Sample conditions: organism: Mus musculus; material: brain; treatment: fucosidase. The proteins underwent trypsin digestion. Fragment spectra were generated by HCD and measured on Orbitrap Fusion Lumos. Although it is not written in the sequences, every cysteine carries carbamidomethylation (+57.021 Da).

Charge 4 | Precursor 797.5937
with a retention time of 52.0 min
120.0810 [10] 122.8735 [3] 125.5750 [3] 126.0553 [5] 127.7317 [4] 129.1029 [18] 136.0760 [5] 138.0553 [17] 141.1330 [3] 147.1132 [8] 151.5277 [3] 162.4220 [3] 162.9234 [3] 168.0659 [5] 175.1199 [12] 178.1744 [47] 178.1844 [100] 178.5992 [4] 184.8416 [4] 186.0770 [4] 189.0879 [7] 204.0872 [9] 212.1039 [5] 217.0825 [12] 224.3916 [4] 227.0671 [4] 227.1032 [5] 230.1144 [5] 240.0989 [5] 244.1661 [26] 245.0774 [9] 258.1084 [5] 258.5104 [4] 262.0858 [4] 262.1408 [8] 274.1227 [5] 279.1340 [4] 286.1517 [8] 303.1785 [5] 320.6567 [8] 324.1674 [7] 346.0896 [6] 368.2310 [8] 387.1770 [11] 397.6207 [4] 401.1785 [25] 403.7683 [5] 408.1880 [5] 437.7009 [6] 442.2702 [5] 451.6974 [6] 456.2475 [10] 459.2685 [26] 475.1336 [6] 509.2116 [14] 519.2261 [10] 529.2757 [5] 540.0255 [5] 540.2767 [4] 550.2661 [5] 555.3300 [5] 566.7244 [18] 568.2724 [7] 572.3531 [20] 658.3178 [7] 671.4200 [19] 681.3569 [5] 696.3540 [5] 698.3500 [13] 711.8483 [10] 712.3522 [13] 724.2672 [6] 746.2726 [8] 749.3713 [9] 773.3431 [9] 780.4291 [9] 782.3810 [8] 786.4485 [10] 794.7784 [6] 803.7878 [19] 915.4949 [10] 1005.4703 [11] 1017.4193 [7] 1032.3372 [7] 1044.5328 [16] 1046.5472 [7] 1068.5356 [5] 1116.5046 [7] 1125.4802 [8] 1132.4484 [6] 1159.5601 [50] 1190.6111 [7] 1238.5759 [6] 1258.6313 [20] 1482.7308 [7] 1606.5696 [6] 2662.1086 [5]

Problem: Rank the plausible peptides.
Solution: REDKEDEDDEDDDVSHVDEEDVLGVQR - 99%

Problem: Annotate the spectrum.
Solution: {"y1+": 175.1199, "b2+": 286.1517, "y2+": 303.1785, "b5-H2O++": 320.6567, "internal VSH": 324.1674, "internal DDD": 346.0896, "b6++": 387.1770, "b3+": 401.1785, "b7++": 451.6974, "y4+": 459.2685, "internal DEDD": 475.1336, "b8++": 509.2116, "b4+": 529.2757, "y5-NH3+": 555.3300, "b9++": 566.7244, "y5+": 572.3531, "b5+": 658.3178, "y6+": 671.4200, "y12++": 698.3500, "b12++": 746.2726, "b6+": 773.3431, "y7+": 786.4485, "b13-H2O++": 794.7784, "b13++": 803.7878, "y8+": 915.4949, "b8+": 1017.4193, "y9+": 1044.5328, "b9+": 1132.4484, "y10+": 1159.5601, "y11+": 1258.6313, "y13+": 1482.7308, "b13+": 1606.5696}